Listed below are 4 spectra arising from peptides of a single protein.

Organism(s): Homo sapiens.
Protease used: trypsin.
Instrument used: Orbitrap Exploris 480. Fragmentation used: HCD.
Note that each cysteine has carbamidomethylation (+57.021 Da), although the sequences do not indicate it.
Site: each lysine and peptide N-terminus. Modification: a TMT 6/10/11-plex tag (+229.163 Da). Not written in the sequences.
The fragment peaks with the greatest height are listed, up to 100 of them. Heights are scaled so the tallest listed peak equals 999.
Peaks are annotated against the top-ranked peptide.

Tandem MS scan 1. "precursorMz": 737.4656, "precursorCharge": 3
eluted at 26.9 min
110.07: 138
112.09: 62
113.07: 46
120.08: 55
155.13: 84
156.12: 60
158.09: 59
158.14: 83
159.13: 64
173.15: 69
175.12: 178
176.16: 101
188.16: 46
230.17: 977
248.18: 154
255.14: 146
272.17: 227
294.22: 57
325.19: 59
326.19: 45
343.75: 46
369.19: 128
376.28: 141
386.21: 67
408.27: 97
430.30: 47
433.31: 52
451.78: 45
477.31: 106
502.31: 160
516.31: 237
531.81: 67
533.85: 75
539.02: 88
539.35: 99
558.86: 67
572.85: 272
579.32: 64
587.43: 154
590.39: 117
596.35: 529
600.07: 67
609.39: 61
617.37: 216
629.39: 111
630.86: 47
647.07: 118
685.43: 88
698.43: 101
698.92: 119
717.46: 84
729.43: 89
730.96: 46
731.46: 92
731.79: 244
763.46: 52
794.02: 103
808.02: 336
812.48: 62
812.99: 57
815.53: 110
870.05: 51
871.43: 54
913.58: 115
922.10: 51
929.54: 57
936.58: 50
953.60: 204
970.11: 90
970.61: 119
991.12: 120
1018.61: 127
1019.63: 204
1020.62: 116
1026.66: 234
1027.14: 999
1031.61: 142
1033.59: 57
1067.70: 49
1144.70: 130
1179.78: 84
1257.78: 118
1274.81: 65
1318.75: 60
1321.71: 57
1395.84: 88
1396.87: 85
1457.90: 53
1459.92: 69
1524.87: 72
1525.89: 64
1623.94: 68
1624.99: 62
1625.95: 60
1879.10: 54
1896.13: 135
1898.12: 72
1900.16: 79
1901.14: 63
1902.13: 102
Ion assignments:
175.12: y1+ +R
272.17: y2+ +P
386.21: y3+ +N
596.35: y5+ +PI
953.60: y6+ +K
477.31: y6++
533.85: y7++ +I
1179.78: y8+ +L
590.39: y8++
1395.84: y10+ +SE
698.43: y10++
1524.87: y11+ +E
1623.94: y12+ +V
812.48: y12++
587.43: b1+ +K
294.22: b1++
343.75: b2++ +V
815.53: b3+ +E
408.27: b3++
1031.61: b5+ +SE
516.31: b5++
1144.70: b6+ +L
572.85: b6++
1257.78: b7+ +I
629.39: b7++
808.02: b8++ +K
970.11: b11++ +PIN
158.09: y1-NH3+
255.14: y2-NH3+
369.19: y3-NH3+
579.32: y5-NH3+
936.58: y6-NH3+
731.46: p-H2O+++
731.79: p-NH3+++
112.09: R-NH3 immonium
230.17: tag ion
698.92: y10++ isotope
970.61: b11++ isotope
Candidate: KVESELIKPINPR (99%)

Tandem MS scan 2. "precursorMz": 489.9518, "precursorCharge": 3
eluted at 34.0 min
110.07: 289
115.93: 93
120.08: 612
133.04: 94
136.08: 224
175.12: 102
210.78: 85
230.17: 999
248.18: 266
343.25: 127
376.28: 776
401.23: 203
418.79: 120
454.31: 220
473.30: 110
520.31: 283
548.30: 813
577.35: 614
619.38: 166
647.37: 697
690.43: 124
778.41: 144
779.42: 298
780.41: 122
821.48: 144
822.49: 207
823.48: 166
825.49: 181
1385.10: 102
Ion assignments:
376.28: y1+ +K
577.35: y3+ +SN
690.43: y4+ +L
821.48: y5+ +M
401.23: b2+ +NG
548.30: b3+ +F
647.37: b4+ +V
778.41: b5+ +M
473.30: y2-NH3+
520.31: a3+
619.38: a4+
120.08: F immonium
230.17: tag ion
Candidate: NGFVMLSNK (99%)

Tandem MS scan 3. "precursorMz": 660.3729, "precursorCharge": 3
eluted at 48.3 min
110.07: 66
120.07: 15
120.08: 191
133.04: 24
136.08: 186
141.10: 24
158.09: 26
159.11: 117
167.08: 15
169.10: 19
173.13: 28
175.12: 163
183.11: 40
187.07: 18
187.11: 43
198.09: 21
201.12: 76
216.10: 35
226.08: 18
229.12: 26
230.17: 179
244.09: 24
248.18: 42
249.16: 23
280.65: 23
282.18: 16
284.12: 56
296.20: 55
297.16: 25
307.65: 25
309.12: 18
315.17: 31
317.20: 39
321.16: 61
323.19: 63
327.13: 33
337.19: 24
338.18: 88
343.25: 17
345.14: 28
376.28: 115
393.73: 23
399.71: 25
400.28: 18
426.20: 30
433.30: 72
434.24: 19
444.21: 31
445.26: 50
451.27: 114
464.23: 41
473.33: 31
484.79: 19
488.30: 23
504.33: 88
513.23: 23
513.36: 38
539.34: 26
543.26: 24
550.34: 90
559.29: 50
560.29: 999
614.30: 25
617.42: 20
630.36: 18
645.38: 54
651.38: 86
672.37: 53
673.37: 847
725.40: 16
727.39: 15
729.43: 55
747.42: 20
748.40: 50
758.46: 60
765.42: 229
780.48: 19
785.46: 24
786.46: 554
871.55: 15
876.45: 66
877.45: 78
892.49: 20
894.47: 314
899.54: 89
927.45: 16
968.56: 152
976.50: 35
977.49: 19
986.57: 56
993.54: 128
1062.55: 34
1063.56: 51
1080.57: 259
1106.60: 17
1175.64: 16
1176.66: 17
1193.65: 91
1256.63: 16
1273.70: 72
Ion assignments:
175.12: y1+ +R
338.18: y2+ +Y
451.27: y3+ +I
550.34: y4+ +V
651.38: y5+ +T
765.42: y6+ +N
894.47: y7+ +E
993.54: y8+ +V
1080.57: y9+ +S
1193.65: y10+ +L
317.20: b1+ +S
445.26: b2+ +Q
560.29: b3+ +D
673.37: b4+ +I
786.46: b5+ +L
899.54: b6+ +L
986.57: b7+ +S
158.09: y1-NH3+
321.16: y2-NH3+
434.24: y3-NH3+
747.42: y6-H2O+
748.40: y6-NH3+
876.45: y7-H2O+
877.45: y7-NH3+
976.50: y8-NH3+
1062.55: y9-H2O+
1175.64: y10-H2O+
543.26: b3-NH3+
968.56: b7-H2O+
645.38: a4+
758.46: a5+
159.11: internal SV-CO
169.10: internal SV-H2O
173.13: internal LS-CO
183.11: internal LS-H2O
187.11: internal SV
198.09: internal NT-H2O
201.12: internal LS
216.10: internal NT
229.12: internal DI
244.09: internal QD
297.16: internal NTV-H2O
315.17: internal NTV
327.13: internal ENT-H2O
345.14: internal ENT
444.21: internal VENT
136.08: Y immonium
230.17: tag ion
Candidate: SQDILLSVENTVIYR (99%)

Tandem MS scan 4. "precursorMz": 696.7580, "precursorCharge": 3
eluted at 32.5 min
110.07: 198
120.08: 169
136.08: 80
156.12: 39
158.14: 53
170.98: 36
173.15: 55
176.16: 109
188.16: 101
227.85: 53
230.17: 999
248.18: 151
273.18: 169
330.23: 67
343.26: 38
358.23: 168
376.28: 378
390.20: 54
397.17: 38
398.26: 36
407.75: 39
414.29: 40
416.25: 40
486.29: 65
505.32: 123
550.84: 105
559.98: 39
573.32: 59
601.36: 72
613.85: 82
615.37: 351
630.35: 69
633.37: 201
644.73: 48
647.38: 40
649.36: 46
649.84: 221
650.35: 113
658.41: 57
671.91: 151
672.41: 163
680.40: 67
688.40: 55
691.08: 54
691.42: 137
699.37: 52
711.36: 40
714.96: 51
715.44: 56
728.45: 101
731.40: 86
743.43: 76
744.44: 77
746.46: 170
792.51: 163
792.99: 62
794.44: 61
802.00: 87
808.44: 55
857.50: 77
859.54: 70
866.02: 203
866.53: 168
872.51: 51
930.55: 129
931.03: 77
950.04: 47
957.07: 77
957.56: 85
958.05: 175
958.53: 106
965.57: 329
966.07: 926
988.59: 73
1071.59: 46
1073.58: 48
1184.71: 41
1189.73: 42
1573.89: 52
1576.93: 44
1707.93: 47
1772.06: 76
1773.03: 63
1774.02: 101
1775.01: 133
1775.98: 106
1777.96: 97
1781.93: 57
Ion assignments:
376.28: y1+ +K
505.32: y2+ +E
633.37: y3+ +Q
746.46: y4+ +I
859.54: y5+ +I
988.59: y6+ +E
802.00: y10++
866.02: y12++ +GA
358.23: b1+ +Q
486.29: b3+ +GA
573.32: b4+ +S
630.35: b5+ +G
743.43: b6+ +I
550.84: b7++ +K
615.37: b8++ +E
671.91: b9++ +I
728.45: b10++ +I
792.99: y10-H2O++
857.50: y12-NH3++
330.23: a1+
691.08: p-NH3+++
230.17: tag ion
672.41: b9++ isotope
Candidate: QGASGIKEIIQEK (99%)

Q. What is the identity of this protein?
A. Vitamin K-dependent protein S (PROS1, P07225).

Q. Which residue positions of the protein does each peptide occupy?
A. NGFVMLSNK (188-196), KVESELIKPINPR (433-445), QGASGIKEIIQEK (458-470), SQDILLSVENTVIYR (547-561).

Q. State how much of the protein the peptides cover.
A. Of the 676 residues in the protein, the peptides cover 50, or 7%.